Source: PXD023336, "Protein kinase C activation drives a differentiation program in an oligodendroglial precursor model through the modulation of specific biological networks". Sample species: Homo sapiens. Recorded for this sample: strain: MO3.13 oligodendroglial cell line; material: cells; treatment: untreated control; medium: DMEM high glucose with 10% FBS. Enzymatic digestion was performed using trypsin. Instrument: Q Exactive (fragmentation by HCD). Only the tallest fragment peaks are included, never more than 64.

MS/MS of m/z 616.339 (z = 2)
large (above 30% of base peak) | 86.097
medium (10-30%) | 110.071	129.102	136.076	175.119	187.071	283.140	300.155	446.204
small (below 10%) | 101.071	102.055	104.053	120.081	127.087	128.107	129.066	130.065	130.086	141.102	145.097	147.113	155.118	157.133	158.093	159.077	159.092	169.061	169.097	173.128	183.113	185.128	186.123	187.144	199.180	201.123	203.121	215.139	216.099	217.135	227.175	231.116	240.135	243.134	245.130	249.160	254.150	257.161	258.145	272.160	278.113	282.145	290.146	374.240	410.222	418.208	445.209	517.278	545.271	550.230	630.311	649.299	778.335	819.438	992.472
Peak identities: 86.097 = imm L/I | 101.071 = imm Q | 102.055 = a1 | 129.102 = y1-18 | 130.086 = y1-17 | 136.076 = imm Y | 141.102 = int PA-28 | 147.113 = y1 | 159.077 = a2 | 169.061 = b2-18 | 169.097 = int PA | 187.071 = b2 | 199.180 = int II-28 | 227.175 = int II | 257.161 = y2-18 | 258.145 = y2-17 | 272.160 = a3 | 278.113 = int NY | 282.145 = b3-18 | 283.140 = int PAN | 300.155 = b3 | 374.240 = y3 | 410.222 = y7^2 | 446.204 = int PANY | 545.271 = int PANYV | 819.438 = y7
Candidate: EGIIPANYVQK
Confidence: 99%
Not ruled out: nothing close
Mods: none
Calculated mass: 1230.6608 Da
Matched intensity: 60%
Cleavages seen: 5 of 10
Protein: Tyrosine-protein kinase CSK (CSK, P41240)
Organism: Homo sapiens
Order not fixed by the main ion series: E1-G2, P5-Y8, V9-Q10